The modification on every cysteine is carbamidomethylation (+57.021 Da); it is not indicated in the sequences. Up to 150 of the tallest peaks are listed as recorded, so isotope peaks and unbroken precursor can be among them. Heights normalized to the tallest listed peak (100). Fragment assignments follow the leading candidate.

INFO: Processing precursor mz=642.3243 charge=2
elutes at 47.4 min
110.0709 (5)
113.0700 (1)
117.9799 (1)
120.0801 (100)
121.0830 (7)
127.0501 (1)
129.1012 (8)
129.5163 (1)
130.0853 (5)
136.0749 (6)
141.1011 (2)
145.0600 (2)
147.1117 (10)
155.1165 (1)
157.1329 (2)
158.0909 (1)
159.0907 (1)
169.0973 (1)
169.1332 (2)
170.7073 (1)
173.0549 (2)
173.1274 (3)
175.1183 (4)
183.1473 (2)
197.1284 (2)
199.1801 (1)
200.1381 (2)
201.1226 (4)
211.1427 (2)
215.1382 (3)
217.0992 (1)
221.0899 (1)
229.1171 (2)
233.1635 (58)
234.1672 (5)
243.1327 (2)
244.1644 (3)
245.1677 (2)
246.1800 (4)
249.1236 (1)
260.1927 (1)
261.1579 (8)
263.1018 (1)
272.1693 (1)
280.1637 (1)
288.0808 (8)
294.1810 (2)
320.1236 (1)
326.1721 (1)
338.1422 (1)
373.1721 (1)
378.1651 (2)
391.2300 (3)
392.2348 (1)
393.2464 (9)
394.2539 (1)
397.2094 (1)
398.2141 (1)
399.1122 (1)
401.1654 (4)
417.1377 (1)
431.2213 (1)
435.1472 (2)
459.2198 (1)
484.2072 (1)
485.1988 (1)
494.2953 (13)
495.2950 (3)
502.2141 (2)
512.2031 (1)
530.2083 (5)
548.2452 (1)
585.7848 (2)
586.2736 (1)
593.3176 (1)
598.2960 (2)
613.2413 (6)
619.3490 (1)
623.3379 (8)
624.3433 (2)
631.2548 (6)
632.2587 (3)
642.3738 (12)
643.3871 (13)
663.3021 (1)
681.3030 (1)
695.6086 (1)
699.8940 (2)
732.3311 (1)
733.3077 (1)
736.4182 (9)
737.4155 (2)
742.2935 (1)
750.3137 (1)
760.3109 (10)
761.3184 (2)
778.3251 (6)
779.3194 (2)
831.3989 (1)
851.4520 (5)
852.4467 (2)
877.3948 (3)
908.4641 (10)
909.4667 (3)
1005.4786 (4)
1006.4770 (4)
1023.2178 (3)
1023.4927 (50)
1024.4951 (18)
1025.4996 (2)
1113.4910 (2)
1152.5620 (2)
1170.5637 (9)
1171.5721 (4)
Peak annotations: 147.1117 (y1); 246.1800 (y2); 393.2464 (y3); 494.2953 (y4); 623.3379 (y5); 736.4182 (y6); 851.4520 (y7); 908.4641 (y8); 1023.4927 (y9); 1170.5637 (y10); 585.7848 (y10(2+)); 261.1579 (b2); 129.1012 (y1-18); 130.0853 (y1-17); 1005.4786 (y9-18); 1152.5620 (y10-18); 233.1635 (a2); 145.0600 (int N(+0.98)G-28); 173.0549 (int N(+0.98)G); 201.1226 (int DL-28); 215.1382 (int LE-28); 229.1171 (int DL); 243.1327 (int LE); 249.1236 (int TF); 263.1018 (int FN(+0.98)); 288.0808 (int N(+0.98)GD); 320.1236 (int FN(+0.98)G); 378.1651 (int ETF); 401.1654 (int N(+0.98)GDL); 435.1472 (int FN(+0.98)GD); 120.0801 (immonium F); 121.0830 (immonium F+i); 234.1672 (a2+i); 495.2950 (y4+i); 624.3433 (y5+i); 737.4155 (y6+i); 909.4667 (y8+i); 1006.4770 (y9-18+i); 1024.4951 (y9+i); 1025.4996 (y9+2i); 1171.5721 (y10+i)
Peptide call: LFN(+0.98)GDLETFVK (very high)
Mass error: -8.2 ppm
Cleavages seen: 10 of 10
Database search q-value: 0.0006
Order taken from the database: none

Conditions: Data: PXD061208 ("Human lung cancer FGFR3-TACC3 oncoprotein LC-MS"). The sample was obtained from Homo sapiens. Enzyme used for proteolysis: trypsin. Tandem mass spectra were obtained on Orbitrap Exploris 480 by means of HCD fragmentation.